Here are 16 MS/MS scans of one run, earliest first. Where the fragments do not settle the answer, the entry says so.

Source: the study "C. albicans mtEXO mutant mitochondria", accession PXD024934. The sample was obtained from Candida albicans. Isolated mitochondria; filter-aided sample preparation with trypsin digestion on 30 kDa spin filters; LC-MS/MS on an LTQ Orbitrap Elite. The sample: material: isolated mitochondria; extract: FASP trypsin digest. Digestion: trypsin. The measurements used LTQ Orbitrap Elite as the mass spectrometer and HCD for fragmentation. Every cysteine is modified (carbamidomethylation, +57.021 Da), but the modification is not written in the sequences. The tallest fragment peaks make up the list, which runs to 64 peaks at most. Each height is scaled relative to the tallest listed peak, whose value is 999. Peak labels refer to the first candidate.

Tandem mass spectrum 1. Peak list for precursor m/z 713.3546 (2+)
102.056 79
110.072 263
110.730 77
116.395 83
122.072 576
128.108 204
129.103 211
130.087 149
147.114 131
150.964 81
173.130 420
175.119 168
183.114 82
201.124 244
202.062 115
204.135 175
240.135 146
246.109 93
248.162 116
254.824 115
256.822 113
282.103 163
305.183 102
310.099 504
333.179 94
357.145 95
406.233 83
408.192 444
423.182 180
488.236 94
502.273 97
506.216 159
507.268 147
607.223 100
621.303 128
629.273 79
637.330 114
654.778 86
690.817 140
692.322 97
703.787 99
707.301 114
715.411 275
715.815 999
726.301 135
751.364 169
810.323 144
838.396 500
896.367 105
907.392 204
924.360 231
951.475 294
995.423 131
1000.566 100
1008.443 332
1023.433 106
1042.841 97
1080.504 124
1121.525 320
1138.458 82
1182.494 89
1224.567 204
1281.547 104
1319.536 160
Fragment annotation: [(147.11, "y1 +K"), (204.14, "y2 +G"), (305.18, "y3 +T"), (406.23, "y4 +T"), (751.36, "y8"), (838.40, "y9 +S"), (951.48, "y10 +L"), (1080.50, "y11 +E"), (1224.57, "y13 +GS"), (201.12, "b2 +VT"), (129.10, "y1-H2O"), (130.09, "y1-NH3"), (183.11, "b2-H2O"), (240.14, "b3-H2O"), (173.13, "a2"), (246.11, "internal-TGS"), (102.06, "imm E")]
Suggested sequence: VTGSELSNGSSTTGK with an M+1 precursor, secure, 99%
Modifications: none | Cleavages seen: 9 of 14

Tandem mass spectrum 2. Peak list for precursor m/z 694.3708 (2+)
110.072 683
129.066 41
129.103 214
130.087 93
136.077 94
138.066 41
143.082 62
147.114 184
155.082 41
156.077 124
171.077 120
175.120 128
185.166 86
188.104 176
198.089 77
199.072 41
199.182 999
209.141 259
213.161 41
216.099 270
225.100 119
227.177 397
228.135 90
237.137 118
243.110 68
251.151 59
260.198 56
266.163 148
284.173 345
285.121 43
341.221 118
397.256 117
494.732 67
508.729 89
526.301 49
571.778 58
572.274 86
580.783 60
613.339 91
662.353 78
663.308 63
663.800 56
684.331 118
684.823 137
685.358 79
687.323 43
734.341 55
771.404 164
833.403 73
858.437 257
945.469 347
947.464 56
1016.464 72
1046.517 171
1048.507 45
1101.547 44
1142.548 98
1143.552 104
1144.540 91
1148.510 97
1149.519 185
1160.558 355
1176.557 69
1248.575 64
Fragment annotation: [(147.11, "y1 +K"), (284.17, "y2 +H"), (397.26, "y3 +I"), (526.30, "y4 +E"), (613.34, "y5 +S"), (771.40, "y7 +SA"), (858.44, "y8 +S"), (945.47, "y9 +S"), (1046.52, "y10 +T"), (1160.56, "y11 +N"), (580.78, "y11++"), (227.18, "b2 +LI"), (341.22, "b3 +N"), (129.10, "y1-H2O"), (130.09, "y1-NH3"), (266.16, "y2-H2O"), (1142.55, "y11-H2O"), (571.78, "y11-H2O++"), (572.27, "y11-NH3++"), (199.18, "a2"), (685.36, "p-NH3++"), (188.10, "internal-NT-CO"), (198.09, "internal-NT-H2O"), (216.10, "internal-NT"), (228.14, "internal-IN"), (251.15, "internal-IH"), (110.07, "imm H"), (1143.55, "y11-H2O isotope")]
Suggested sequence: LINTSSSASEIHK with an M+1 precursor, secure, 99%
Modifications: none | Cleavages seen: 10 of 12

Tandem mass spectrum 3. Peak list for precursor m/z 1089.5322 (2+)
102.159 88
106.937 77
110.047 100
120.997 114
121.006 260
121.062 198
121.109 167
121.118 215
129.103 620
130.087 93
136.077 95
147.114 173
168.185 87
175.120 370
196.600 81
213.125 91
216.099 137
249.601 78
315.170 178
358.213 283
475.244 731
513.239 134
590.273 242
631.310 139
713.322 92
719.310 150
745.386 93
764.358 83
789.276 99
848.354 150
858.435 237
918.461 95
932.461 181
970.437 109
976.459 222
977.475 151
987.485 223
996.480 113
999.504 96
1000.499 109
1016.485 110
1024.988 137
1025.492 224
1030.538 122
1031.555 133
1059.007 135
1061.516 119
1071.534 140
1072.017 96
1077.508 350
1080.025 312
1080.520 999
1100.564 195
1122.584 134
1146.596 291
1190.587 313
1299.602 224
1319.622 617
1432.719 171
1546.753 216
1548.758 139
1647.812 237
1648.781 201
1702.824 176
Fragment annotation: [(175.12, "y1 +R"), (475.24, "y3 +WN"), (590.27, "y4 +D"), (719.31, "y5 +E"), (848.35, "y6 +E"), (976.46, "y7 +K"), (1077.51, "y8 +T"), (1190.59, "y9 +I"), (1319.62, "y10 +E"), (1432.72, "y11 +I"), (1546.75, "y12 +N"), (1647.81, "y13 +T"), (996.48, "y16++ +ESQ"), (1024.99, "y17++ +G"), (315.17, "b3 +KGE"), (631.31, "b6 +SQT"), (858.44, "b8 +NI"), (987.49, "b9 +E"), (1100.56, "b10 +I"), (1702.82, "b15"), (1016.49, "y17-NH3++"), (513.24, "b5-NH3"), (970.44, "b9-NH3"), (1080.03, "p-H2O++"), (1080.52, "p-NH3++"), (216.10, "internal-SQ"), (1025.49, "y17++ isotope")]
Suggested sequence: KGESQTNIEITKEEDWNR with an M+1 precursor, secure, 99%
Modifications: none | Cleavages seen: 15 of 17

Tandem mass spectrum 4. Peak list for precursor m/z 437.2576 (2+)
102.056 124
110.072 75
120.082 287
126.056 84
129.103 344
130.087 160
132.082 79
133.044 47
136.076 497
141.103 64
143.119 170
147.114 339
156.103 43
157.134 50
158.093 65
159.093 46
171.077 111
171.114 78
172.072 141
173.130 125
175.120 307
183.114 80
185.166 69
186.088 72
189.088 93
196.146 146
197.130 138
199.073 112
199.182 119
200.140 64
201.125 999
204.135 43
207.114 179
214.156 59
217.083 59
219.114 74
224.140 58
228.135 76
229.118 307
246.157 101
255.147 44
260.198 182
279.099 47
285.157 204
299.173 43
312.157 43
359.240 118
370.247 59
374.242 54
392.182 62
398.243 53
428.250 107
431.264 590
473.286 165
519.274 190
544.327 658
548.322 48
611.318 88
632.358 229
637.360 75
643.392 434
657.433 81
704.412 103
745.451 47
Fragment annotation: [(175.12, "y1 +R"), (246.16, "y2 +A"), (359.24, "y3 +I"), (473.29, "y4 +N"), (544.33, "y5 +A"), (643.39, "y6 +V"), (229.12, "b2 +DL"), (158.09, "y1-NH3"), (201.13, "a2"), (285.16, "internal-VAN"), (299.17, "internal-ANI"), (398.24, "internal-LVAN")]
Suggested sequence: DLVANIAR with an M+2 precursor, secure, 98%
Modifications: none | Cleavages seen: 6 of 7

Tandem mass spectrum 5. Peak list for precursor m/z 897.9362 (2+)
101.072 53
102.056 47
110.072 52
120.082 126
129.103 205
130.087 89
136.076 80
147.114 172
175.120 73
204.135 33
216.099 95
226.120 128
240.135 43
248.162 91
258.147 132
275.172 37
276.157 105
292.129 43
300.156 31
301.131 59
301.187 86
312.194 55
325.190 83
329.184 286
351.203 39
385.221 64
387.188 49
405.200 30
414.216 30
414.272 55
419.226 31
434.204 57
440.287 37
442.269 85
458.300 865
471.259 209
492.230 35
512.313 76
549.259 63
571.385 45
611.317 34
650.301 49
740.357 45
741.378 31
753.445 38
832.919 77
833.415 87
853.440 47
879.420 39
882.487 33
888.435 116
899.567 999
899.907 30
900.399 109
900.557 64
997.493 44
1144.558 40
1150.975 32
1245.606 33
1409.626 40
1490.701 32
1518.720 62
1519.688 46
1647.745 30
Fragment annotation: [(147.11, "y1 +K"), (276.16, "y2 +E"), (405.20, "y3 +E"), (492.23, "y4 +S"), (549.26, "y5 +G"), (650.30, "y6 +T"), (1409.63, "y13"), (832.92, "y15++ +VR"), (385.22, "b3 +EVR"), (611.32, "b5 +PE"), (740.36, "b6 +E"), (853.44, "b7 +L"), (997.49, "b9 +GS"), (1144.56, "b10 +F"), (1245.61, "b11 +T"), (1518.72, "b14 +GSE"), (1647.75, "b15 +E"), (129.10, "y1-H2O"), (130.09, "y1-NH3"), (258.15, "y2-H2O"), (387.19, "y3-H2O"), (102.06, "a1"), (888.44, "p-H2O++"), (292.13, "internal-GSF"), (300.16, "internal-ELG"), (120.08, "imm F"), (833.42, "y15++ isotope")]
Suggested sequence: EVRPEELGSFTGSEEK with an M+1 precursor, secure, 99%
Modifications: none | Cleavages seen: 12 of 15

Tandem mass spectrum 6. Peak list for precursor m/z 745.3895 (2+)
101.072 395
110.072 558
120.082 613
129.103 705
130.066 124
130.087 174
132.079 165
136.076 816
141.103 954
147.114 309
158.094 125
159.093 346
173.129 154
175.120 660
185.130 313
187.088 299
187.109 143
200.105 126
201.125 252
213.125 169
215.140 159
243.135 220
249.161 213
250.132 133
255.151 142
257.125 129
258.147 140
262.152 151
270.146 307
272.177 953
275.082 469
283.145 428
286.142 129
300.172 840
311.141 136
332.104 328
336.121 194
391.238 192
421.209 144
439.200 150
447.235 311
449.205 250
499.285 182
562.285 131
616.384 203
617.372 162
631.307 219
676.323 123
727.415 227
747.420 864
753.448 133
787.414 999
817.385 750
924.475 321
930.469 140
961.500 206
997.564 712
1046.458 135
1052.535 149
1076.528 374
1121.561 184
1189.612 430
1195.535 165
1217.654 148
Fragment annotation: [(147.11, "y1 +K"), (961.50, "y9"), (1076.53, "y10 +D"), (1189.61, "y11 +I"), (300.17, "b2 +LW"), (129.10, "y1-H2O"), (130.09, "y1-NH3"), (727.42, "y7-H2O"), (272.18, "a2"), (101.07, "imm Q"), (159.09, "imm W")]
Suggested sequence: LWIDSEQGQATIK with an M+1 precursor, probable, 90%
Modifications: none | Cleavages seen: 4 of 12

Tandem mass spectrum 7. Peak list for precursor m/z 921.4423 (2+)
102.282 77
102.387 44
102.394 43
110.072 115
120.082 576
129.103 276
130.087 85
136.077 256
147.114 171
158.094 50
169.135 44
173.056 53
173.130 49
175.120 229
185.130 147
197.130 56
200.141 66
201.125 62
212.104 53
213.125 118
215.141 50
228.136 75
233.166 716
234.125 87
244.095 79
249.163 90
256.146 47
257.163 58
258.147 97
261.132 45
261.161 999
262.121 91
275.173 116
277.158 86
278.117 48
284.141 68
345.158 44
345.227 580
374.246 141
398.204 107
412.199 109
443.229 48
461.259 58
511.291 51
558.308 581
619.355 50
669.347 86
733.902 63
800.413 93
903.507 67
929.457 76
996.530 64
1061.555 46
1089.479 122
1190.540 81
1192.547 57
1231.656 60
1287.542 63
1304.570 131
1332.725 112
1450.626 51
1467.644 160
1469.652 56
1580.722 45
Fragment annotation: [(147.11, "y1 +K"), (275.17, "y2 +Q"), (461.26, "y3 +W"), (558.31, "y4 +P"), (800.41, "y6 +NQ"), (929.46, "y7 +E"), (1089.48, "y8 +C"), (1190.54, "y9 +T"), (1304.57, "y10 +N"), (1467.64, "y11 +Y"), (1580.72, "y12 +I"), (261.16, "b2 +IF"), (374.25, "b3 +I"), (129.10, "y1-H2O"), (130.09, "y1-NH3"), (257.16, "y2-H2O"), (258.15, "y2-NH3"), (669.35, "y5-NH3"), (1287.54, "y10-NH3"), (1450.63, "y11-NH3"), (233.17, "a2"), (244.10, "internal-EN"), (249.16, "internal-IY-CO"), (256.15, "internal-PW-CO"), (277.16, "internal-IY"), (278.12, "internal-YN"), (284.14, "internal-PW"), (412.20, "internal-QPW"), (120.08, "imm F"), (136.08, "imm Y")]
Suggested sequence: IFIYNTCENQPWQK with an M+1 precursor, secure, 99%
Modifications: only the fixed ones | Cleavages seen: 11 of 13

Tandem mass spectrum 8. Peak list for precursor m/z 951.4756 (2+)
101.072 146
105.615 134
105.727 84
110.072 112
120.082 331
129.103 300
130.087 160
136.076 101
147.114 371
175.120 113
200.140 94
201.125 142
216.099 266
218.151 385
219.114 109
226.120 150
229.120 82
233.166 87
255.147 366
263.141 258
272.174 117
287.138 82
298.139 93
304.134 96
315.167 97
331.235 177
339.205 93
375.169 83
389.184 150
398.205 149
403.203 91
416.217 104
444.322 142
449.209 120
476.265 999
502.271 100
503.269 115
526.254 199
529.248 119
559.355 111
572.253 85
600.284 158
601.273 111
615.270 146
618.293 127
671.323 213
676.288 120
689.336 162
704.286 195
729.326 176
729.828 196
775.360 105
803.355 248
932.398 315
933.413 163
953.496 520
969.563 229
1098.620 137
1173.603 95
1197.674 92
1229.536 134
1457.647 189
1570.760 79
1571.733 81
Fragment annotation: [(147.11, "y1 +K"), (218.15, "y2 +A"), (331.24, "y3 +L"), (444.32, "y4 +L"), (969.56, "y9"), (1098.62, "y10 +E"), (1197.67, "y11 +V"), (219.11, "b2 +FA"), (704.29, "b6"), (803.36, "b7 +V"), (932.40, "b8 +E"), (1229.54, "b11 +PEA"), (615.27, "b11++"), (1457.65, "b13 +ID"), (729.33, "b13++"), (129.10, "y1-H2O"), (130.09, "y1-NH3"), (200.14, "y2-H2O"), (201.13, "y2-NH3"), (676.29, "a6"), (775.36, "a7"), (298.14, "internal-PEA"), (526.25, "internal-PEAID"), (110.07, "imm H"), (120.08, "imm F"), (729.83, "b13++ isotope")]
Suggested sequence: FASCTHVEPEAIDLLAK with an M+1 precursor, probable, 90%
Modifications: only the fixed ones | Cleavages seen: 9 of 16

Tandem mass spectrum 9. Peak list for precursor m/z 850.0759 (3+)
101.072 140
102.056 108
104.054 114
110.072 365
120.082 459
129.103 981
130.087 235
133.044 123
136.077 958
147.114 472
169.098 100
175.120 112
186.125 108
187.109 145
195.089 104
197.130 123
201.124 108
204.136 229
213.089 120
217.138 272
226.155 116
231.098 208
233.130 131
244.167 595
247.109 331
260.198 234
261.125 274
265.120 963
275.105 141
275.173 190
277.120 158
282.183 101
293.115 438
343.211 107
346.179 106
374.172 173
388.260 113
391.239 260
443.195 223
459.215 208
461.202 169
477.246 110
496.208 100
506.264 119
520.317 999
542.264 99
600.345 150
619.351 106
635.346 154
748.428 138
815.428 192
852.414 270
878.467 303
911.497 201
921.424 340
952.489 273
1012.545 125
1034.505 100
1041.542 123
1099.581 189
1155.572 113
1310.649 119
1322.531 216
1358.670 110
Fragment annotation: [(147.11, "y1 +K"), (260.20, "y2 +I"), (520.32, "y4 +PY"), (635.35, "y5 +D"), (748.43, "y6 +L"), (911.50, "y7 +Y"), (1012.55, "y8 +T"), (1099.58, "y9 +S"), (921.42, "y16++"), (293.12, "b2 +EY"), (129.10, "y1-H2O"), (130.09, "y1-NH3"), (275.11, "b2-H2O"), (374.17, "b3-H2O"), (461.20, "b4-H2O"), (102.06, "a1"), (265.12, "a2"), (496.21, "internal-PPN(deam)GE"), (133.04, "imm C(cam)"), (136.08, "imm Y")]
Suggested sequence: EYVSVKPPN(deam)GESCSTYLDPYIK with an M+1 precursor, probable, 90%
Modifications: deamidation on N9 | Cleavages seen: 10 of 21

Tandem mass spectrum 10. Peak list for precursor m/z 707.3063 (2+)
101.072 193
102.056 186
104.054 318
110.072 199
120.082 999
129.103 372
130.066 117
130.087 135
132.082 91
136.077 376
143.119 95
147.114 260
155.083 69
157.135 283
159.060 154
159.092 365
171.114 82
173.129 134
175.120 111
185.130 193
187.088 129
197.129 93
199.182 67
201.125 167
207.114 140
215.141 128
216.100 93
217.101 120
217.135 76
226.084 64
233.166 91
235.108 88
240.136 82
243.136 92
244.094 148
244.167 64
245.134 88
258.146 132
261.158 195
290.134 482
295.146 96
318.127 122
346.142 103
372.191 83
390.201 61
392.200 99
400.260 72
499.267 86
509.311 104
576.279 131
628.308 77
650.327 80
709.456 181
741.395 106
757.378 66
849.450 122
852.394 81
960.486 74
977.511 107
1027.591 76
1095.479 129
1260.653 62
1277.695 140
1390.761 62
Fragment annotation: [(147.11, "y1 +K"), (261.16, "y2 +N"), (390.20, "y3 +E"), (576.28, "y4 +W"), (852.39, "y6 +FE"), (1095.48, "y8 +NE"), (318.13, "b2 +MW"), (129.10, "y1-H2O"), (130.09, "y1-NH3"), (372.19, "y3-H2O"), (290.13, "a2"), (102.06, "imm E"), (104.05, "imm M"), (120.08, "imm F"), (159.09, "imm W")]
Suggested sequence: MWNEFEWENK with an M+1 precursor, secure, 99%
Modifications: none | Cleavages seen: 6 of 9

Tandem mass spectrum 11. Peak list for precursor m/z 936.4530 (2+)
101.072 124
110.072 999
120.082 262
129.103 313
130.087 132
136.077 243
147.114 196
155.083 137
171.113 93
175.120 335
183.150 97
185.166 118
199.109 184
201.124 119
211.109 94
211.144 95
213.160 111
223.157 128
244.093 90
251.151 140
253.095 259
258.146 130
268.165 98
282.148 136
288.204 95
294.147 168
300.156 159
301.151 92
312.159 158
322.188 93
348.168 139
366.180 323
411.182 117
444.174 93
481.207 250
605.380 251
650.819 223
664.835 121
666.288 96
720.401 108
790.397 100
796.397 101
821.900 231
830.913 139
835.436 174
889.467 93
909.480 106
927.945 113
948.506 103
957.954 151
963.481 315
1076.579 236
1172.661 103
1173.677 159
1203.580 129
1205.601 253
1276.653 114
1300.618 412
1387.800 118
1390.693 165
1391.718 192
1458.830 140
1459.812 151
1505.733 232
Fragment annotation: [(175.12, "y1 +R"), (322.19, "y2 +F"), (605.38, "y5 +AIV"), (720.40, "y6 +D"), (835.44, "y7 +D"), (1076.58, "y9 +QI"), (1276.65, "y11 +AE"), (1390.69, "y12 +N"), (1505.73, "y13 +D"), (821.90, "y14++ +H"), (366.18, "b3 +DLH"), (481.21, "b4 +D"), (666.29, "b6 +NA"), (211.11, "b2-H2O"), (348.17, "b3-H2O"), (201.12, "a2"), (185.17, "internal-IV-CO"), (213.16, "internal-IV"), (223.16, "internal-LH-CO"), (251.15, "internal-LH"), (253.10, "internal-HD"), (300.16, "internal-DAI"), (101.07, "imm Q"), (110.07, "imm H"), (120.08, "imm F")]
Suggested sequence: DLHDNAEQIDDAIVFR with an M+1 precursor, secure, 99%
Modifications: none | Cleavages seen: 11 of 15

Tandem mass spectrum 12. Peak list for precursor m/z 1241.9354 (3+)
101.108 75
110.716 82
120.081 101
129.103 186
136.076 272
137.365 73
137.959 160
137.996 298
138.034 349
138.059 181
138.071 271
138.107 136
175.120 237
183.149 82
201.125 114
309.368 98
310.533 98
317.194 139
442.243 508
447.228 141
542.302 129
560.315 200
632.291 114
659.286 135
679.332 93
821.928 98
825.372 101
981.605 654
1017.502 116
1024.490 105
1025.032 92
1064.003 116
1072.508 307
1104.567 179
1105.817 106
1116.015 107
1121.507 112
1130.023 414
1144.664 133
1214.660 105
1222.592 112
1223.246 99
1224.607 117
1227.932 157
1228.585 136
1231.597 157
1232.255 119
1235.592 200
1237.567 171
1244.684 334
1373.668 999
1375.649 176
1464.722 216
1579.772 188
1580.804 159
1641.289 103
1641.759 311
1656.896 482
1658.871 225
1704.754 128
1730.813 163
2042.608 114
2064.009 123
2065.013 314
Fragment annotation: [(175.12, "y1 +R"), (317.19, "y3 +AA"), (1464.72, "y13"), (1579.77, "y14 +D"), (1641.29, "y28++"), (1222.59, "y31+++ +RLD"), (442.24, "b4"), (1072.51, "b18++"), (1130.02, "b19++ +D"), (1064.00, "b18-NH3++"), (1121.51, "b19-NH3++"), (1730.81, "b30-NH3++"), (1235.59, "p-H2O+++"), (120.08, "imm F"), (136.08, "imm Y")]
Suggested sequence: GRLDSYENHQRPELVSFDDISYNNLSQVEAAR with an M+1 precursor, uncertain, 60%; else something unlisted, uncertain, 40%

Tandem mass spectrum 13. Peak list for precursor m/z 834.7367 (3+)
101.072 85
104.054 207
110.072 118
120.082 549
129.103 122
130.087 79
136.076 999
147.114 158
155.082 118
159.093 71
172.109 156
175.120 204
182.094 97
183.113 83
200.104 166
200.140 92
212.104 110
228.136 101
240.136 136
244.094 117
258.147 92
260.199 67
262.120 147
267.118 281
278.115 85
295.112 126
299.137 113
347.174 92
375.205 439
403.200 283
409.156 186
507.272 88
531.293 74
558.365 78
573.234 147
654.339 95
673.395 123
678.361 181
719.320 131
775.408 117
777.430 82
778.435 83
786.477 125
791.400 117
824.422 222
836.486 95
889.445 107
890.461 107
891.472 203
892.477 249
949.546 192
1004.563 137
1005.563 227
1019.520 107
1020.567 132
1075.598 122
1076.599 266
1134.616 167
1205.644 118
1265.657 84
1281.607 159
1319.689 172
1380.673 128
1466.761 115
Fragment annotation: [(175.12, "y1 +R"), (507.27, "y5"), (654.34, "y6 +F"), (791.40, "y7 +H"), (890.46, "y8 +V"), (1019.52, "y9 +E"), (1281.61, "y11 +FD"), (1380.67, "y12 +V"), (889.45, "y16++"), (295.11, "b2 +MY"), (409.16, "b3 +N"), (267.12, "a2"), (262.12, "internal-FGG"), (299.14, "internal-SNP"), (104.05, "imm M"), (110.07, "imm H"), (120.08, "imm F"), (136.08, "imm Y"), (891.47, "y8 isotope"), (892.48, "y8 2nd isotope")]
Suggested sequence: MYNLSNPNSVVFDEVHFGGFAR with an M+2 precursor, secure, 98%
Modifications: none | Cleavages seen: 11 of 21

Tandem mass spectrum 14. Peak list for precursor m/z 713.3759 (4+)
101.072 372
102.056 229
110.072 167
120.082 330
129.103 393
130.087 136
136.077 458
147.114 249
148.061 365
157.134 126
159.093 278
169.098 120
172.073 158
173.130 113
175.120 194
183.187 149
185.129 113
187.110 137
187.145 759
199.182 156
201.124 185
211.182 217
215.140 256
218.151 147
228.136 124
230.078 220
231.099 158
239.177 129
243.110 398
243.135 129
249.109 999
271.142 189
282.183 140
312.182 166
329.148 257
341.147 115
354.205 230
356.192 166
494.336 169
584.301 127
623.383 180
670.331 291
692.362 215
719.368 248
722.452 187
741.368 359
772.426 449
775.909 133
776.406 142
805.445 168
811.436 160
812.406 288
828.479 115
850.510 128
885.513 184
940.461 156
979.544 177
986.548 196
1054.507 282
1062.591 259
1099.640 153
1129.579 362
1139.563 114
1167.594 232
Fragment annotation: [(175.12, "y1 +R"), (312.18, "y2 +H"), (670.33, "y6"), (741.37, "y7 +A"), (812.41, "y8 +A"), (940.46, "y9 +Q"), (1054.51, "y10 +N"), (1167.59, "y11 +L"), (584.30, "y11++"), (719.37, "y14++ +GNV"), (775.91, "y15++ +I"), (811.44, "y16++ +A"), (772.43, "b8"), (885.51, "b9 +I"), (1129.58, "b11 +ED"), (271.14, "internal-GNV"), (101.07, "imm Q"), (102.06, "imm E"), (110.07, "imm H"), (776.41, "y15++ isotope")]
Suggested sequence: KTGVDASLIEDVAIGNVLNQAAGATEHR with an M+1 precursor, secure, 98%
Modifications: none | Cleavages seen: 14 of 27

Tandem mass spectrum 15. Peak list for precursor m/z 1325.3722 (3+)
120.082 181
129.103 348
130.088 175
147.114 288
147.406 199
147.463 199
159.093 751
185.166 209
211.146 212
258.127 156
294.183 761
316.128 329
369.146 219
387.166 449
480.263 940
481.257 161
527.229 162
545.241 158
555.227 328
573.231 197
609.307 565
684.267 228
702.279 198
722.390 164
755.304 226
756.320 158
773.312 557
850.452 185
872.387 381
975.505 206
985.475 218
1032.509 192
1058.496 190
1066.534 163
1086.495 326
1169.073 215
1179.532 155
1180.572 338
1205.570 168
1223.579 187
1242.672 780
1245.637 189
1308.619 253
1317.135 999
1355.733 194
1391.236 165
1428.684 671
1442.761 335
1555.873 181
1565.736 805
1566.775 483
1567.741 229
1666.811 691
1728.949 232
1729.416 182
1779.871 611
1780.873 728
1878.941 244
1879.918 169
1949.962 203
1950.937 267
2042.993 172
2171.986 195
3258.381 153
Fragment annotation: [(147.11, "y1 +K"), (1032.51, "y9"), (1242.67, "y11 +PL"), (1355.73, "y12 +L"), (1442.76, "y13 +S"), (1555.87, "y14 +I"), (1245.64, "b12"), (129.10, "y1-H2O"), (130.09, "y1-NH3"), (185.17, "a2"), (120.08, "imm F")]
Suggested sequence: VIGCSPQSVLFGQKPLEQEYGVISLPLDVTDIDNIK with an M+2 precursor, uncertain, 55%; else something unlisted, uncertain, 45%

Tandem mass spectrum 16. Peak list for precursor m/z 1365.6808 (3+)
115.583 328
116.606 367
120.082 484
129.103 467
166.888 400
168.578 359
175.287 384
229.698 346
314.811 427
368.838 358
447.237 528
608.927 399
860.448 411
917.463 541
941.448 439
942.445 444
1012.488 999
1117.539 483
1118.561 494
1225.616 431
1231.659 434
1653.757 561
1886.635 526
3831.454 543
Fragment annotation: [(447.24, "y4"), (860.45, "y8"), (917.46, "y9 +G"), (1117.54, "y11 +EA"), (941.45, "b8"), (1012.49, "b9 +A"), (120.08, "imm F"), (942.45, "b8 isotope")]
Suggested sequence: NLYHADQVAPLLVYLGSEEVEVTGETFEAGGGWIGNTR with an M+3 precursor, uncertain, 60%; else something unlisted, uncertain, 40%